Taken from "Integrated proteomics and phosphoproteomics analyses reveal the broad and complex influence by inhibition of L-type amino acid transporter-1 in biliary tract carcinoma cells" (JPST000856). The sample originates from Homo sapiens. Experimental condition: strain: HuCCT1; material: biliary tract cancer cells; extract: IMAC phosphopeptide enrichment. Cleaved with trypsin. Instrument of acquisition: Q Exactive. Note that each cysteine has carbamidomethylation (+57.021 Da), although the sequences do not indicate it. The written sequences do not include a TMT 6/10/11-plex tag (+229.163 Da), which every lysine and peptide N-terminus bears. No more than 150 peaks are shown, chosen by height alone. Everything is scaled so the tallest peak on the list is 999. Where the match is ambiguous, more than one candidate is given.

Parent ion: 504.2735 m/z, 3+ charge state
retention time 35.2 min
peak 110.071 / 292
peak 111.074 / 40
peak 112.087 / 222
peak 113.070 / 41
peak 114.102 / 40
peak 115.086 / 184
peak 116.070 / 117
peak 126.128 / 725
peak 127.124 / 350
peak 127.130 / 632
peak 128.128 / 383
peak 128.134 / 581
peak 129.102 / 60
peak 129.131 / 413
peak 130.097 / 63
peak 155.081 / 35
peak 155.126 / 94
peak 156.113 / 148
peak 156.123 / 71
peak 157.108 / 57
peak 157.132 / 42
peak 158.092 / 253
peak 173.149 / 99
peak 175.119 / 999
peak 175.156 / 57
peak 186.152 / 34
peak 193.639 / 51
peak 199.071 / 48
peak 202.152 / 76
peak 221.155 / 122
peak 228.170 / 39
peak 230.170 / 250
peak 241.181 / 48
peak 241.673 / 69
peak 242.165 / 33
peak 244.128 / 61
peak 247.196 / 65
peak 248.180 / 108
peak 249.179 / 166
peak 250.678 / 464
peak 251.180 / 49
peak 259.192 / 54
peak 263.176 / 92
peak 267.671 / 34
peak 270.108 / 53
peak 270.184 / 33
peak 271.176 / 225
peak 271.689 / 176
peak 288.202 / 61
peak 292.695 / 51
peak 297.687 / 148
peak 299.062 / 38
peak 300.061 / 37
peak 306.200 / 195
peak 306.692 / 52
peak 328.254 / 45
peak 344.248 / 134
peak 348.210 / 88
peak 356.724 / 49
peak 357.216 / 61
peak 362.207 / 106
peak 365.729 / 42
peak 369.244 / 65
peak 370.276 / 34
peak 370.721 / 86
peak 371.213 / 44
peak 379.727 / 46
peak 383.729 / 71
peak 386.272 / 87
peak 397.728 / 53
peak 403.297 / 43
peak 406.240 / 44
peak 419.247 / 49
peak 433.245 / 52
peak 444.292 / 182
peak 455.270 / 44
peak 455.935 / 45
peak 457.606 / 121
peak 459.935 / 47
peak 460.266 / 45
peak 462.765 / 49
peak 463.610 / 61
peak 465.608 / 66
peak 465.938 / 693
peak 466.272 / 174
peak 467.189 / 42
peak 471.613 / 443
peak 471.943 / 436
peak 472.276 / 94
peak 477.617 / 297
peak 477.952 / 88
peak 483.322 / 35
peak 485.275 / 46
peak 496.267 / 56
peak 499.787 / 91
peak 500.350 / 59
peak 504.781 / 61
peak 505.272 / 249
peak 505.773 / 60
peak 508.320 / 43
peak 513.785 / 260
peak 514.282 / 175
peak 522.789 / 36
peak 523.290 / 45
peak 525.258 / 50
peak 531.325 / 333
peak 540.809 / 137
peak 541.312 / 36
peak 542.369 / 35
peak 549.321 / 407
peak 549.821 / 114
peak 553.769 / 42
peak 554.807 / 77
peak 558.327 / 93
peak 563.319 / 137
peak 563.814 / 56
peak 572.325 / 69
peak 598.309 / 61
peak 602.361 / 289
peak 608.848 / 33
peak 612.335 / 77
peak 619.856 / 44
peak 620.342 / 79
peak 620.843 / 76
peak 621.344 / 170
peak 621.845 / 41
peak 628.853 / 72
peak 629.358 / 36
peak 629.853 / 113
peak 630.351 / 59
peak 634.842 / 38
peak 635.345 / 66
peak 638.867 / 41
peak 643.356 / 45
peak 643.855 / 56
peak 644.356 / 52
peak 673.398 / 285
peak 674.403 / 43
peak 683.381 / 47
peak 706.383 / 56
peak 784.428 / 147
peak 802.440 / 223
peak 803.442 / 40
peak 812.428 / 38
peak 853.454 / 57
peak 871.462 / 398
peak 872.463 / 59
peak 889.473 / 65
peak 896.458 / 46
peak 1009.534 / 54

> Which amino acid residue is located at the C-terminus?
Arginine, R.

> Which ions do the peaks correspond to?
R-17 immonium at 112.087 | tag reporter at 126.128 | tag reporter at 127.124 | tag reporter at 127.130 | tag reporter at 128.128 | tag reporter at 128.134 | tag reporter at 129.131 | y1-18 at 157.108 | y1-17 at 158.092 | y1 at 175.119 | b1^2 at 193.639 | tag ion at 230.170 | internal SGV at 244.128 | b2-17^2 at 263.176 | y2-17 at 271.176 | b2^2 at 271.689 | y2 at 288.202 | b3-98^2 at 306.200 | b4-98^2 at 370.721 | b1 at 386.272 | b5-98^2 at 406.240 | y4 at 444.292 | p-98^3 at 471.613 | p-98^3 13C at 471.943 | p-98^3 13C2 at 472.276 | b7-98^2 at 485.275 | b8-98^2 at 513.785 | b8-98^2 13C at 514.282 | b7-18^2 at 525.258 | y5 at 531.325 | b2 at 542.369 | b8-18^2 at 553.769 | b9-98^2 at 563.319 | y6 at 602.361 | b10-98^2 at 619.856 | y7 at 673.398 | y7 13C at 674.403 | y8-18 at 784.428 | y8 at 802.440 | y8 13C at 803.442 | y9-98 at 871.462 | y9-98 13C at 872.463

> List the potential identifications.
RRS[Phospho]EAASGVLR
ID confidence: very strong

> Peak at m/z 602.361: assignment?
m/z 602.361 is y6: the last 6 residues (ASGVLR), charge 1+.

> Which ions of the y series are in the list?
y1, y2, y4, y5, y6, y7 and y8.

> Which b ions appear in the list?
b1 and b2.

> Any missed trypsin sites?
The chain stayed uncut after R1 and R2, which makes 2.